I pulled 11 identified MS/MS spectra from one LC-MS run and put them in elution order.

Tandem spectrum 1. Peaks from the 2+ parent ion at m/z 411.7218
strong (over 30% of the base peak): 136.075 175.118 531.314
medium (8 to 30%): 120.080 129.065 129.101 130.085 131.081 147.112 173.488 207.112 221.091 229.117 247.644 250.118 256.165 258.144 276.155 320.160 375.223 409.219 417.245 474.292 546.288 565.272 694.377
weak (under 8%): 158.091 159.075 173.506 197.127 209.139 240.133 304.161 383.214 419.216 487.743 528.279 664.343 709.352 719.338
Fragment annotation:
147.11 y1
276.16 y2
375.22 y3
474.29 y4
531.31 y5
694.38 y6
383.21 y7++
129.07 b2
129.10 y1-H2O
130.09 y1-NH3
258.14 y2-H2O
221.09 YG internal
229.12 VE internal
256.17 GVV internal
320.16 YGV internal
136.08 Imm-Y
Ranked matches: {"GAYGVVEK": "confident"}

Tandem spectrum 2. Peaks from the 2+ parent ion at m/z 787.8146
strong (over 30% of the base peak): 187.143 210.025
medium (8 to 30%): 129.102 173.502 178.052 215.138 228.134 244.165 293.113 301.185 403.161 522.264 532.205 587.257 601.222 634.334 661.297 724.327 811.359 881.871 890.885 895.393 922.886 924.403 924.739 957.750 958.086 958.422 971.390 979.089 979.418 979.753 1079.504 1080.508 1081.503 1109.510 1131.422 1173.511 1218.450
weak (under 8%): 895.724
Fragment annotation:
522.26 y4
724.33 y6
811.36 y7
971.39 y8
1131.42 y9
1218.45 y10
228.13 b2
601.22 y10-NH3++
Ranked matches: {"LNESC[Carbamidomethyl]C[Carbamidomethyl]SSDAFER": "fairly confident"}

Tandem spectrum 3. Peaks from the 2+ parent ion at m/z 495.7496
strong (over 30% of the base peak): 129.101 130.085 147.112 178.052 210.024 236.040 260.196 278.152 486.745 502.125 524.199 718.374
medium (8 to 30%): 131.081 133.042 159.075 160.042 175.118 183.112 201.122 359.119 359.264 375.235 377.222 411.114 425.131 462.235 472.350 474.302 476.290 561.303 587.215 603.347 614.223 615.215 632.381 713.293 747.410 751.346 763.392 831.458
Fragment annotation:
147.11 y1
260.20 y2
359.26 y3
472.35 y4
632.38 y5
747.41 y6
359.12 b3
129.10 y1-H2O
130.09 y1-NH3
502.13 b4-NH3
614.22 b5-H2O
615.22 b5-NH3
713.29 b6-H2O
486.75 prec-H2O++
133.04 Imm-C(cam)
Ranked matches: {"QDDC[Carbamidomethyl]LVLK": "confident"}

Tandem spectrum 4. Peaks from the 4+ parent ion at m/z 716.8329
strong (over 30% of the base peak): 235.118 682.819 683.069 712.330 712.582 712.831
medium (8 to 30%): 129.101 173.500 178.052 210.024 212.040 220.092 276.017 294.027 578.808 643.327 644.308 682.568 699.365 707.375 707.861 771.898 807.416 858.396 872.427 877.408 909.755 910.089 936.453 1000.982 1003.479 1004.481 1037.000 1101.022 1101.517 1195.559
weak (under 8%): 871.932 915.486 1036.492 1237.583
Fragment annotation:
578.81 y10++
643.33 y11++
707.38 y12++
771.90 y13++
807.42 y14++
871.93 y15++
936.45 y16++
1000.98 y17++
1036.49 y18++
1101.02 y19++
858.40 y23+++
877.41 y24+++
909.76 y25+++
682.57 y25++++
235.12 b2
712.33 prec-H2O++++
712.58 prec-NH3++++
682.82 y25++++ M+1
683.07 y25++++ M+2
712.83 prec-NH3++++ M+1
872.43 y15++ M+1
910.09 y25+++ M+1
1101.52 y19++ M+1
Ranked matches: {"HPGPSGMEAEEEAEKEEAEAQSRPLR": "confident"}

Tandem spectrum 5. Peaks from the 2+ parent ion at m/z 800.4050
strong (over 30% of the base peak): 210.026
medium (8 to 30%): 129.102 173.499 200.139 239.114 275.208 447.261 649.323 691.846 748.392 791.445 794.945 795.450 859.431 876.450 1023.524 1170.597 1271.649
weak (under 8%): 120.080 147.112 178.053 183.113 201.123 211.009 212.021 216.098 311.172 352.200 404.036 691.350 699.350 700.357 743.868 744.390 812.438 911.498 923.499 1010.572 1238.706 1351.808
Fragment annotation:
147.11 y1
275.21 y2
447.26 y4
649.32 y6
748.39 y7
876.45 y8
1023.52 y9
1170.60 y10
1271.65 y11
700.36 y12++
743.87 y13++
201.12 b2
859.43 y8-NH3
691.35 y12-H2O++
691.85 y12-NH3++
183.11 b2-H2O
311.17 b3-H2O
120.08 Imm-F
Ranked matches: {"LSQTFFQVSDGDKK": "confident"}

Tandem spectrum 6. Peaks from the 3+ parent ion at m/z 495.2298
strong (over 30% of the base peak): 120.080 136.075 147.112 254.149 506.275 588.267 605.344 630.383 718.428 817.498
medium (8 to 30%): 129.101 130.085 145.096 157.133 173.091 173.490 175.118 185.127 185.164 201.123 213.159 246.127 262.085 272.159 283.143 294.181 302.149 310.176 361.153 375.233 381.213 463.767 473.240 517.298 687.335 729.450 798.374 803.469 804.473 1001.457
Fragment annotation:
147.11 y1
310.18 y2
473.24 y3
588.27 y4
687.34 y5
1001.46 y8
173.09 b2
129.10 y1-H2O
130.09 y1-NH3
798.37 y6-NH3
302.15 b3-H2O
145.10 a2
120.08 Imm-F
136.08 Imm-Y
Ranked matches: {"ATFYGEQVDYYK": "confident"}

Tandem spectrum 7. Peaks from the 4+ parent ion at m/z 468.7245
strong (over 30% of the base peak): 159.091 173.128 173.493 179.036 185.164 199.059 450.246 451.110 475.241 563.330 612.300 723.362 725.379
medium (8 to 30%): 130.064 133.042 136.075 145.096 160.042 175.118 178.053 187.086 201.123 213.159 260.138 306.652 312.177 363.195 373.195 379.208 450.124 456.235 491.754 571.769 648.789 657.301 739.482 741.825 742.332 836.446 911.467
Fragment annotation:
175.12 y1
312.18 y2
475.24 y3
612.30 y4
306.65 y4++
725.38 y5
363.20 y5++
911.47 y6
456.24 y6++
491.75 y7++
571.77 y8++
657.30 y10++
201.12 b2
648.79 y10-NH3++
741.83 y11-NH3++
173.13 a2
133.04 Imm-C(cam)
136.08 Imm-Y
159.09 Imm-W
742.33 y11-NH3++ M+1
Ranked matches: {"SLATWGNC[Carbamidomethyl]AWLHYHR": "confident"}

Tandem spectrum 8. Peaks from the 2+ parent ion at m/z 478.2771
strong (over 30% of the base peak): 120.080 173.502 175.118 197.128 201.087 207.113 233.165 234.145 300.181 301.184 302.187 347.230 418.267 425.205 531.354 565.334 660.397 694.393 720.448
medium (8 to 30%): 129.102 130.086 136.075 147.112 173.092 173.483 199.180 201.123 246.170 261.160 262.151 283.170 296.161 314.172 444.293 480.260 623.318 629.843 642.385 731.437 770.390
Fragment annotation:
147.11 y1
234.15 y2
347.23 y3
418.27 y4
531.35 y5
660.40 y6
731.44 y7
296.16 b3
425.21 b4
129.10 y1-H2O
130.09 y1-NH3
201.12 y4-NH3++
642.39 y6-H2O
207.11 b2-H2O
197.13 a2
314.17 LAE internal
Ranked matches: {"[Gln->pyro-Glu]-QLAELAISK": "confident"}

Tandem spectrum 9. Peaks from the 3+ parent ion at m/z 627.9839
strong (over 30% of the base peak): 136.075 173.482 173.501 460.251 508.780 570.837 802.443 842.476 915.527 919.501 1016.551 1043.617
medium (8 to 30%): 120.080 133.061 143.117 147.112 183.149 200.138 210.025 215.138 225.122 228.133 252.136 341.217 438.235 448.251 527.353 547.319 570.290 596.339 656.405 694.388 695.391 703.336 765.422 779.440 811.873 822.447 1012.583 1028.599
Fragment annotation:
448.25 y4
547.32 y5
694.39 y6
765.42 y7
822.45 y8
919.50 y9
460.25 y9++
1016.55 y10
508.78 y10++
143.12 a2
252.14 PPG internal
120.08 Imm-F
136.08 Imm-Y
Ranked matches: {"GLVC[Carbamidomethyl]C[Carbamidomethyl]LYPPGAFVSVSR": "confident"}

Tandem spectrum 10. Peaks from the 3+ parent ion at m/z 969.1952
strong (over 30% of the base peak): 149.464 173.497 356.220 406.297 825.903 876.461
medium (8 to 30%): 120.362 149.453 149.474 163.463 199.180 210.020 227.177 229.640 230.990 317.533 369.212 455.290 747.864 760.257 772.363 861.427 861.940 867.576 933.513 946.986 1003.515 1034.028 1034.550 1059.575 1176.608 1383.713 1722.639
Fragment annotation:
1383.71 y12
876.46 y16++
1034.03 y19++
1176.61 y22++
227.18 b2
356.22 b3
455.29 b4
199.18 a2
369.21 IPTG internal
Ranked matches: {"LLEVVTAISDIPTGIPVHLELASM[Oxidation]TNR": "fairly confident"}

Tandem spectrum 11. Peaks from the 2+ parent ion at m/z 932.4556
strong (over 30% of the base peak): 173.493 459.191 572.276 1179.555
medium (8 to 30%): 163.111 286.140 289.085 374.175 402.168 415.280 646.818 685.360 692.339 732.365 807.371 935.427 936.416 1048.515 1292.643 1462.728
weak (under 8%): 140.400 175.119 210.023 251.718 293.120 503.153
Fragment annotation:
175.12 y1
692.34 y5
807.37 y6
935.43 y7
1048.52 y8
1179.56 y9
1292.64 y10
646.82 y10++
1462.73 y12
289.09 b2
402.17 b3
459.19 b4
572.28 b5
685.36 b6
374.18 a3
286.14 DLG internal
Ranked matches: {"[Acetyl]-MDLGLLMLQDMEKER": "confident"}

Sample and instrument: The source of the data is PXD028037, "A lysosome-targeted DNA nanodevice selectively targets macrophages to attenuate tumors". Organism of origin: Mus musculus. The study asks why tumor-associated macrophages cross-present antigens poorly, linking this to hyperactive lysosomal cysteine protease activity, and tests a lysosome-targeted DNA nanodevice (E64-DNA) that inhibits these proteases in mouse tumor models. Proteomics compared whole-cell lysates of M1 and M2 bone marrow-derived macrophages and sorted M1-like and M2-like tumor-associated macrophages. Cells lysed in 4% sodium deoxycholate, reduced with DTT, alkylated with iodoacetamide, trypsin digested overnight, SDC removed by TFA precipitation, desalted on Oasis HLB µElution plate; LC-MS/MS on Orbitrap Fusion Lumos. Proteins were subjected to digestion with trypsin. Data were collected with HCD fragmentation on Orbitrap Fusion Lumos.